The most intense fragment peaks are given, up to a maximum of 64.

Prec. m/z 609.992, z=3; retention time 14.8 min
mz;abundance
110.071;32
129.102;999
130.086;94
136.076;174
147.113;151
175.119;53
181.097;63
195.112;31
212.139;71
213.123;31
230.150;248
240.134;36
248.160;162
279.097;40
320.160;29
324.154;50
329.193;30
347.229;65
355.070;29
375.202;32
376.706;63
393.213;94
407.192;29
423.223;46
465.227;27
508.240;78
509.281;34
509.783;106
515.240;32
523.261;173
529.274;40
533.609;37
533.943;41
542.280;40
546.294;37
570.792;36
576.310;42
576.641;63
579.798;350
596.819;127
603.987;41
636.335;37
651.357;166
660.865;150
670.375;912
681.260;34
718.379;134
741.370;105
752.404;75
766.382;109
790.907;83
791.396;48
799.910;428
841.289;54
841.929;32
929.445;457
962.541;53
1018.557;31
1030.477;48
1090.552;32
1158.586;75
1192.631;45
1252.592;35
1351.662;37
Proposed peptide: TKYDKPGRPDPPEVTK (0.99)
Modified residues: none
Molecular formula: C81H130N22O26
Explained intensity: 75%
Bonds covered: 9 of 15
Taxon: Homo sapiens
Measured neutral mass: 1826.954 Da
Order taken from the database: P6-D10, P11-E13
Explained peaks:
m/z 129.102: y1-H2O
m/z 670.375: y6
m/z 799.910: y14²⁺
m/z 579.798: b10²⁺
m/z 230.150: b2
m/z 136.076: immonium Y
m/z 523.261: PGRPD internal
m/z 248.160: y2
m/z 147.113: y1
m/z 660.865: y12²⁺
m/z 718.379: y13²⁺
m/z 596.819: y11²⁺
m/z 741.370: b13²⁺
m/z 393.213: b3
m/z 130.086: y1-NH3
m/z 790.907: b14²⁺
m/z 508.240: b4
m/z 1158.586: b10
m/z 212.139: b2-H2O
m/z 347.229: y3
m/z 576.641: y15³⁺ 13C
m/z 324.154: PPE internal
m/z 791.396: y14-NH3²⁺
m/z 423.223: PPEV internal
m/z 1192.631: y11
m/z 576.310: y15³⁺
m/z 533.943: y14³⁺ 13C
m/z 603.987: parent-H2O³⁺
m/z 279.097: YD internal
m/z 533.609: y14³⁺
m/z 636.335: b5
m/z 570.792: b10-H2O²⁺
m/z 375.202: b3-H2O
m/z 213.123: b2-NH3
m/z 195.112: PP internal
m/z 407.192: KYD internal

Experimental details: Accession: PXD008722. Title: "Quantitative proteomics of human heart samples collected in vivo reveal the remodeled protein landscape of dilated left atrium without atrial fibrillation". The sample was sourced from Homo sapiens. Deep label-free proteomics of cardiac biopsies taken during mitral valve surgery from patients with mitral valve regurgitation and dilated left atrium but no atrial fibrillation, comparing right atrium, left atrium and left ventricle. These runs cover only right atrial biopsies from three individuals, each pre-fractionated into 12 high-pH fractions. Sample details: material: right atrium biopsy; clinical group: mitral valve regurgitation; fraction: 9. Cleaved with trypsin. For these measurements the instrument was Q Exactive and fragmentation was done by HCD.